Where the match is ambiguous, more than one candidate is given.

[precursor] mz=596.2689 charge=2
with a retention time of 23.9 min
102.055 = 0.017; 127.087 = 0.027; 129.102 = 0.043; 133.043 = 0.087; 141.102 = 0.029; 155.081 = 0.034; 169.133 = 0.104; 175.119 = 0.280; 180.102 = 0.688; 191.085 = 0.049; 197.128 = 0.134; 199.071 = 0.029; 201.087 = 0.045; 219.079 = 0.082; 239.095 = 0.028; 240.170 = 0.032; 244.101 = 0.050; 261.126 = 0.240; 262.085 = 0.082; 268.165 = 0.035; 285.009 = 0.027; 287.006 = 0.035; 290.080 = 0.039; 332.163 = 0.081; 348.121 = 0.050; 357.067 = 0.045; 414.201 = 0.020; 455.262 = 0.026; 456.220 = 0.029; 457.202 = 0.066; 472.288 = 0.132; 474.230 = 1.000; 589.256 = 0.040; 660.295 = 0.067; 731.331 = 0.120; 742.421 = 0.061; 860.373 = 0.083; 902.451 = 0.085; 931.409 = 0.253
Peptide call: LM[+15.9949]AEAADPSDR
Confidence in the match: 0.99
Modifications: oxidation on M2
Chemical formula: C47H78N14O20S
Error: -0.4 ppm
Matched intensity: 61%
Bond coverage: 7 of 10
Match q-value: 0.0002
From protein: EcsC family protein (Synpcc7942_1676, Q31ML3)
Peak identities:
102.06	immonium E
175.12	y1
191.09	M[+15.9949]A-CO internal
197.13	b2-CH4SO
201.09	AE internal
219.08	M[+15.9949]A internal
261.13	b2
268.17	b3-CH4SO
332.16	b3
348.12	M[+15.9949]AE internal
456.22	y4-H2O
457.20	y4-NH3
474.23	y4
589.26	y5
660.30	y6
731.33	y7
860.37	y8
931.41	y9

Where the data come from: The sample was obtained from Synechococcus elongatus PCC 7942 = FACHB-805. The sample: strain: PCC 7942; material: isolated thylakoid membranes; genotype: wild type; medium: BG11; treatment: growth light (40 µmol photons m-2 s-1); time: 14 days. Digestion: trypsin. Note that the instrument was Q Exactive.